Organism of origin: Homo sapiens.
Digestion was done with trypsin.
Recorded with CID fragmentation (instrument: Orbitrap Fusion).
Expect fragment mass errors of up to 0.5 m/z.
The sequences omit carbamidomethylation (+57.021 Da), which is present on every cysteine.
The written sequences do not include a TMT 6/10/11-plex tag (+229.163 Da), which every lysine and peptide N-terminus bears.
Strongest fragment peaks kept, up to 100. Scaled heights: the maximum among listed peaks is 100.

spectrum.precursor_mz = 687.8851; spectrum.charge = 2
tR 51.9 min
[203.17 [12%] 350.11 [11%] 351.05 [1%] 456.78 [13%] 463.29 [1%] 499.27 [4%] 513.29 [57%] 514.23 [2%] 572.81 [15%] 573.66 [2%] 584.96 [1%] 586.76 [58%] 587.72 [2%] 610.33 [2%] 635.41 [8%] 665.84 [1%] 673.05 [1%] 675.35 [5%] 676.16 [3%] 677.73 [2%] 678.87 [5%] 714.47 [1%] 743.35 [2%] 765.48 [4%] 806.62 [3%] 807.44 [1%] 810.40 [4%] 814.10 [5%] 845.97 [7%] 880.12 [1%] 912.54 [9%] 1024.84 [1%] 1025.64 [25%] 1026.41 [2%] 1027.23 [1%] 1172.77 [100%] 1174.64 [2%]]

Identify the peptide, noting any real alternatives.
HGDLLFLFPS
Certainty: very strong, 99%
Not ruled out: none

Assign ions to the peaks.
y2 203.17
y3 350.11
y4 463.29
b5 765.48
b6 912.54
b6(2+) 456.78
b7 1025.64
b7(2+) 513.29
b8 1172.77
b8(2+) 586.76
parent-H2O(2+) 678.87
y3 isotope 351.05

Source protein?
Nuclear protein localization protein 4 homolog (NPLOC4, Q8TAT6), residues 71 to 80.

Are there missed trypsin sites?
No.

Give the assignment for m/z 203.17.
Peak at m/z 203.17, assigned y2: the last 2 residues (PS), charge 1+.